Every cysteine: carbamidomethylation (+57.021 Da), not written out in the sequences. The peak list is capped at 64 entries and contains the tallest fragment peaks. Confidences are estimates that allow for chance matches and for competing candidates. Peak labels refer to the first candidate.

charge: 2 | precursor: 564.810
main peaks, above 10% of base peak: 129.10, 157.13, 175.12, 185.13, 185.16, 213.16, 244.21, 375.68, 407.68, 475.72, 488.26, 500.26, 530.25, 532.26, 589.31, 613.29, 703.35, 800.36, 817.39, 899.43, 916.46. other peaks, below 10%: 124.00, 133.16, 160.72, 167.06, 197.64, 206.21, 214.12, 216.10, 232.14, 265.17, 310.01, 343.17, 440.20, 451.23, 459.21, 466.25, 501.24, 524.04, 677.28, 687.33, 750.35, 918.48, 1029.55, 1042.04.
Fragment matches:
y1: 175.12
y2: 232.14
y4: 488.26
y5: 589.31
y6: 703.35
y7: 817.39
y8: 916.46
y9: 1029.55
b2: 213.16
y3-NH3: 343.17
y7-NH3: 800.36
y8-NH3: 899.43
a2: 185.16
int VN: 214.12
int NT: 216.10
Top hit: VIVNNTQQGR
Conf.: confident, 99%
Chemical formula: C46H81N17O16
Theoretical neutral mass: 1127.6047 Da
Intensity explained: 56%
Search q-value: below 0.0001
Protein's organism: Entamoeba histolytica
Residues the ladder does not order: none

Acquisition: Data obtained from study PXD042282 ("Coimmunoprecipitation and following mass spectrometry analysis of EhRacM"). The sample material stems from Entamoeba histolytica HM-1:IMSS. The study asks which proteins bind the Rho small GTPase EhRacM, a negative regulator of macropinocytosis in Entamoeba histolytica. HA-tagged EhRacM and an empty HA vector (mock) were expressed in trophozoites, crosslinked, and immunoprecipitated with anti-HA. Three independent co-IP pairs were analysed by shotgun proteomics. Conditions of this sample: strain: HM-1:IMSS; material: trophozoites; genotype: HA-EhRacM overexpression; treatment: DSP crosslinking; medium: BIS medium; extract: anti-HA co-immunoprecipitation eluate. enzyme=trypsin. Recorded on Orbitrap Fusion Lumos.